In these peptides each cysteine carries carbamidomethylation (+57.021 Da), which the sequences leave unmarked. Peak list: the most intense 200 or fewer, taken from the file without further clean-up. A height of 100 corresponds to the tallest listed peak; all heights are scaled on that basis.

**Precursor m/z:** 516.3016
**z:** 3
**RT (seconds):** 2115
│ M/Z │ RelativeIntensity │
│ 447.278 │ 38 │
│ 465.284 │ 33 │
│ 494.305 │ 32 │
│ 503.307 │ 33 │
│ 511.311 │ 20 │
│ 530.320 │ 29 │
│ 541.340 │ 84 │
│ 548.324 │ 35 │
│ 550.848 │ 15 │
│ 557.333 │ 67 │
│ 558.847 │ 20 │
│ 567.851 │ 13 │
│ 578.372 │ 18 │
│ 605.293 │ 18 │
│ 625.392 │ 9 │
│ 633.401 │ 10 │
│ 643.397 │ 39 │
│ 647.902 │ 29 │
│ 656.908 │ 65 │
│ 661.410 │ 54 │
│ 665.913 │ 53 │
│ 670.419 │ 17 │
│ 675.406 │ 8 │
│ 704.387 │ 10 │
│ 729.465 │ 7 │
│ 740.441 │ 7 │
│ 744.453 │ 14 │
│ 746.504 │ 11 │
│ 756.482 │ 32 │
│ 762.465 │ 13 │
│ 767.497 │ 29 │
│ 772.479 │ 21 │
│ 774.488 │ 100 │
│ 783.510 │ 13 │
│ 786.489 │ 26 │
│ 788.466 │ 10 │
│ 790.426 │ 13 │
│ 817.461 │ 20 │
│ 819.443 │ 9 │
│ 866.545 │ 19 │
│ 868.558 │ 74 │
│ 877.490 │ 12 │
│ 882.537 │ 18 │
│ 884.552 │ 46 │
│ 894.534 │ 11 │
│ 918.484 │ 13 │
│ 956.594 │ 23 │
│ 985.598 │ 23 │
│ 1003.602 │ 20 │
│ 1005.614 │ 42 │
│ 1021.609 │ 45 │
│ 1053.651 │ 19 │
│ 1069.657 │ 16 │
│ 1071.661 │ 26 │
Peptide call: SEPVIHTLLP(ox)LSPK - 35% / SEPVIHTLLPLSP(ox)K - 35%
Positional isomers that this scan does not fully resolve.
Measured neutral mass: 1545.883 Da
Explained peaks, assuming the first:
447.278: PVIH internal
465.284: IHTL internal
511.311: y9 2+
548.324: PVIHT internal
557.333: y5
558.847: y10-H2O 2+
567.851: y10 2+
656.908: y12-H2O 2+
661.410: PVIHTL internal
665.913: y12 2+
670.419: y6
783.510: y7
866.545: y8-H2O
877.490: b8
884.552: y8
1003.602: y9-H2O
1021.609: y9

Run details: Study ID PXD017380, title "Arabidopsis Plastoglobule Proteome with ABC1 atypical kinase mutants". This sample is of Arabidopsis thaliana origin. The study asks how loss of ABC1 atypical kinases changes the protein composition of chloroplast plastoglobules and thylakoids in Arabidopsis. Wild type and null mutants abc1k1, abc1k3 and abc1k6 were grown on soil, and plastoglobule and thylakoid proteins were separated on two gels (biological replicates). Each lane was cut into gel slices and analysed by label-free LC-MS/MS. Recorded for this sample: strain: Col-0; time: 2.5 weeks growth; medium: soil, 16 hour photoperiod. The proteins had been digested by trypsin. Analysis was carried out on Q Exactive.